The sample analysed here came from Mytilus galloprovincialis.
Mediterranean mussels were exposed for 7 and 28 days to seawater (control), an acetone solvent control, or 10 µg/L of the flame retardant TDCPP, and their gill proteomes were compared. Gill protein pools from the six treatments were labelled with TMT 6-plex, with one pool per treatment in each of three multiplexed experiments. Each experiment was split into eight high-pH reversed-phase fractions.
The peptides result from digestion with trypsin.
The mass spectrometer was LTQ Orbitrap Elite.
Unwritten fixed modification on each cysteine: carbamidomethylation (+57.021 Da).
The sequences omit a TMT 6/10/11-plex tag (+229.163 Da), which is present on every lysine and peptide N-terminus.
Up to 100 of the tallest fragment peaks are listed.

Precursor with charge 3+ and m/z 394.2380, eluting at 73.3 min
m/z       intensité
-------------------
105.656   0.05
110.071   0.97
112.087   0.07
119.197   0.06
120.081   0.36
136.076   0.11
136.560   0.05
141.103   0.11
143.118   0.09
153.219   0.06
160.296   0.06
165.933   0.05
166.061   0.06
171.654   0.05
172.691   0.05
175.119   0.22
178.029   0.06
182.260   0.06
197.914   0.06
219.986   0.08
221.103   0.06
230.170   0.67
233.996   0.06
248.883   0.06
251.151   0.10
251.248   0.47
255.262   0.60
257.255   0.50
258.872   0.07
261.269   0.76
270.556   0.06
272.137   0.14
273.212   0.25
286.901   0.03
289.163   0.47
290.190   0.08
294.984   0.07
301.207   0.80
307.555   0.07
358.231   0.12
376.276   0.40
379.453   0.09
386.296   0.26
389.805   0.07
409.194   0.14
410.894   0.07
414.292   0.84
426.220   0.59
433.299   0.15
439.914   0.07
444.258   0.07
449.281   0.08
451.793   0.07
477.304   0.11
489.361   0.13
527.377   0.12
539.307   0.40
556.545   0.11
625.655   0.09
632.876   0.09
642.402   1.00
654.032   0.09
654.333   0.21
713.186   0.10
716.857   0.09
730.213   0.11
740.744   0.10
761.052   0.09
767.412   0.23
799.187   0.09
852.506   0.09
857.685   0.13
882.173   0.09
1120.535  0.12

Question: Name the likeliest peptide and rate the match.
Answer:
#1 AILDIHNR | high, 99%

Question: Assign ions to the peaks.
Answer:
b4 642.40
Imm-H 110.07
b2 414.29
b1 301.21
cleaved tag 230.17
y3 426.22
y2 289.16
y4 539.31
a2 386.30
a1 273.21
y6 767.41
y1 175.12
y5 654.33
y3-17 409.19
y2-17 272.14
b3 527.38
int IH 251.15
Imm-R-17 112.09

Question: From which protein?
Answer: Hyccin (MGAL_10B007474, A0A8B6DUT1), residues 285 to 292.